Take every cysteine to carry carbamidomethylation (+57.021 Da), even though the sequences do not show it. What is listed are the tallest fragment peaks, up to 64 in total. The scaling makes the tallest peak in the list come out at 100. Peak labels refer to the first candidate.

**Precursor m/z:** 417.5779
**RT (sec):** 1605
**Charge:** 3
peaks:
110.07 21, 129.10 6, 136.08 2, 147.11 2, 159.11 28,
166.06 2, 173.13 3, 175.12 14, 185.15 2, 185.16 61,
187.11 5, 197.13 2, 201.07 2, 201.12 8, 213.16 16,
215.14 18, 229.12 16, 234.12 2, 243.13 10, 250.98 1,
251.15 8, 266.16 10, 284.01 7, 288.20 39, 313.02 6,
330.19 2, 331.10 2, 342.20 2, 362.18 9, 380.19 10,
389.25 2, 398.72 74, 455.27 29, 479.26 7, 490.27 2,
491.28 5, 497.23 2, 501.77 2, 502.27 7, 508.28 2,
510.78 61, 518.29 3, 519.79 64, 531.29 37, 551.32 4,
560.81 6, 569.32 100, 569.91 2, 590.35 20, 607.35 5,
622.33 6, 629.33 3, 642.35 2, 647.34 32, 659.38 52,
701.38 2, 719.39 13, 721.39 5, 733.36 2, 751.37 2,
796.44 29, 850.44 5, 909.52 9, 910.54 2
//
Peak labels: 175.12 -> y1 | 288.20 -> y2 | 531.29 -> y4 | 659.38 -> y5 | 330.19 -> y5(2+) | 796.44 -> y6 | 398.72 -> y6(2+) | 909.52 -> y7 | 455.27 -> y7(2+) | 519.79 -> y8(2+) | 569.32 -> y9(2+) | 213.16 -> b2 | 342.20 -> b3 | 642.35 -> y5-17 | 510.78 -> y8-18(2+) | 560.81 -> y9-17(2+) | 185.16 -> a2 | 201.12 -> int. VE-28 | 215.14 -> int. EI-28 | 229.12 -> int. VE | 243.13 -> int. EI | 251.15 -> int. IH | 266.16 -> int. HK | 362.18 -> int. EIH-18 | 380.19 -> int. EIH | 479.26 -> int. VEIH | 508.28 -> int. EIHK | 110.07 -> imm(H)
Candidate: IVEIHKNELR
Confidence: 0.99
Modified residues: none
Elemental formula: C55H95N17O16
Precursor error: -1.9 ppm
Bonds covered: 8 of 9
From protein: FERM domain-containing protein 3 (FRMD3, A2A2Y4)
Taxon: Homo sapiens
Neutral mass: 1249.712 Da

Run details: The sample was sourced from Homo sapiens. The sample was digested using trypsin. Fragmentation by HCD.